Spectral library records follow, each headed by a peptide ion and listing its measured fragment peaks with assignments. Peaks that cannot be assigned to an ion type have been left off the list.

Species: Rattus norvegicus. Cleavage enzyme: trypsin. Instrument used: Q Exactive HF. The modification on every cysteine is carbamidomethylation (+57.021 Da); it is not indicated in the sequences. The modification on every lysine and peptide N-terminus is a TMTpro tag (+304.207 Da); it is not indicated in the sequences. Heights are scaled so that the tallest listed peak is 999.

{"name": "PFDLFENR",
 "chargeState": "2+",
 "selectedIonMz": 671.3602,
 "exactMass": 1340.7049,
 "masses": [120.081, 664.363, 678.358, 289.162, 305.215, 175.119, 272.136, 777.447, 158.092, 565.274, 549.335, 112.087],
 "heights": [999, 728, 637, 542, 430, 417, 168, 164, 129, 90, 80, 68],
 "annotation": ["imm F", "b3", "y5", "y2", "whole tag", "y1", "y2-NH3", "b4", "y1-NH3", "y4", "b2", "imm R-NH3"]}
Reliability: 98%